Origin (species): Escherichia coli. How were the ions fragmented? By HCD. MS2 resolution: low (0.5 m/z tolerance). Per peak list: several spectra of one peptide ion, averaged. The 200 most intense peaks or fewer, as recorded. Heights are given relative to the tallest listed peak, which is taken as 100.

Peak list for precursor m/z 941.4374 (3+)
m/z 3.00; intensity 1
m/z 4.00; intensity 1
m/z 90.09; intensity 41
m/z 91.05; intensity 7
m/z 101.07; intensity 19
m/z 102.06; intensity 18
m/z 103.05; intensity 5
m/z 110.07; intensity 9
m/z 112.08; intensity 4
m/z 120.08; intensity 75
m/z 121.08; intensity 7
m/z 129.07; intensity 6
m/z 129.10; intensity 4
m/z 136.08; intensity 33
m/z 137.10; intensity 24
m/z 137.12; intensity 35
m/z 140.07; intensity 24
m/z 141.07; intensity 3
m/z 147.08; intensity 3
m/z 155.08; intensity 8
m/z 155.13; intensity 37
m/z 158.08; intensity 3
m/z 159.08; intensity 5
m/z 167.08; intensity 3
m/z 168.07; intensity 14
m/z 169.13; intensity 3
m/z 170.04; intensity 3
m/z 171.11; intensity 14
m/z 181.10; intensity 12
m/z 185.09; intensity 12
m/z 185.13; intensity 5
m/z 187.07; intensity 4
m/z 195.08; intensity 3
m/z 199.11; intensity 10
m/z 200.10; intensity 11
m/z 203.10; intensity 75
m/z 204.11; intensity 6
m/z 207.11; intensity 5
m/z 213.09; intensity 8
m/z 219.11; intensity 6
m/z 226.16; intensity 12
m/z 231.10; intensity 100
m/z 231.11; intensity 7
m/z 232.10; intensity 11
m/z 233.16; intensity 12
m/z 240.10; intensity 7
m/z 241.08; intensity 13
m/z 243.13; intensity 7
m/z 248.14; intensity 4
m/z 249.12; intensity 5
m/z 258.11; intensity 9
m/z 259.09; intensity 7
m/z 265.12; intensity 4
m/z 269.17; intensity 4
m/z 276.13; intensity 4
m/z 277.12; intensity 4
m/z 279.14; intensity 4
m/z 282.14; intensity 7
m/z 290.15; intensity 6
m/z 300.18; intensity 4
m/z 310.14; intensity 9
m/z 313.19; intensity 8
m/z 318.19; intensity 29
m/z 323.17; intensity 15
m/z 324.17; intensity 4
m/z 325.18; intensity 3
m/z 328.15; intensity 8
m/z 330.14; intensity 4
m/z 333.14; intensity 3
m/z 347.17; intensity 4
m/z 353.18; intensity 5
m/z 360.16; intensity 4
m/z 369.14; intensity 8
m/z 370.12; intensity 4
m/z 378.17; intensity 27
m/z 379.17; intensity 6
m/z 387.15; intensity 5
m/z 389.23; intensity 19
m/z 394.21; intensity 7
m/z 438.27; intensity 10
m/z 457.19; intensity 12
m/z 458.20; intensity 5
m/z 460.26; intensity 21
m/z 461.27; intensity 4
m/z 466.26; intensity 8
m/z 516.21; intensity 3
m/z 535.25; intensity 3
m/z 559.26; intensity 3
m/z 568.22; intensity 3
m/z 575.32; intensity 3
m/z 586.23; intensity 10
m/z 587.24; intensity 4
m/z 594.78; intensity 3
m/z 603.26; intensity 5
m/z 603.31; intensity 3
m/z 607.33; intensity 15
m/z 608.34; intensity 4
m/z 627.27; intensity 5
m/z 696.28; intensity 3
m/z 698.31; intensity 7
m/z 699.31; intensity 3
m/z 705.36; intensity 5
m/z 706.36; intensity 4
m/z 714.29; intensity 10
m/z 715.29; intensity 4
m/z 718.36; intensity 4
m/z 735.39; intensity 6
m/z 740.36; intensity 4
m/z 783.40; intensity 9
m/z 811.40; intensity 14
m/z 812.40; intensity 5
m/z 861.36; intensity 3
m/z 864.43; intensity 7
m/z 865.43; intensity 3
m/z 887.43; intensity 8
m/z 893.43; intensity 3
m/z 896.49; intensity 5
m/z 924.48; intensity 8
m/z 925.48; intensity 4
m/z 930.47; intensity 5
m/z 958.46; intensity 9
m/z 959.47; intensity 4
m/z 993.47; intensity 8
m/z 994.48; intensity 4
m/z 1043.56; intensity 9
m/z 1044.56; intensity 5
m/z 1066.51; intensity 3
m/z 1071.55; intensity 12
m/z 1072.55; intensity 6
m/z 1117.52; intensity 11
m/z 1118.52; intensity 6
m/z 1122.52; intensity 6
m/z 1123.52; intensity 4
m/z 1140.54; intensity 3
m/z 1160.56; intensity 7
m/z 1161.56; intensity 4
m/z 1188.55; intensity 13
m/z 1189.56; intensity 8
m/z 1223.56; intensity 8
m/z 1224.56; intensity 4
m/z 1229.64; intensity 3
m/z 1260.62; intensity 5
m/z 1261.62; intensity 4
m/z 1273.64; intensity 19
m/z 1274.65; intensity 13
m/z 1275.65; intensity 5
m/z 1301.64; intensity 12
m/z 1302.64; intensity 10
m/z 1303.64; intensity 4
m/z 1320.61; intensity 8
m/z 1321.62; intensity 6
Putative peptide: TEFLFM[Carbamidomethyl]DR[Carbamidomethyl]DALPTEEE[Carbamidomethyl]QFAAYK
Reliability: 0.40
Also possible: TEFLFM[Carbamidomethyl]DR[Carbamidomethyl]DALPTE[Carbamidomethyl]EEQFAAYK (0.10); TEFLFM[Carbamidomethyl]DR[Carbamidomethyl]DALPTEE[Carbamidomethyl]EQFAAYK (0.10); TEFLFM[Carbamidomethyl]DR[Carbamidomethyl]DALPTEEEQFAAYK[Carbamidomethyl] (0.05)
Localization is not certain.
Fragment assignments, taking the likeliest candidate:
* 120.08 = immonium F
* 136.08 = immonium Y
* 147.08 = y1
* 203.10 = a2
* 231.10 = b2
* 310.14 = y2
* 378.17 = b3
* 379.17 = b3 M+1
* 457.19 = y7 2+
* 586.23 = y9 2+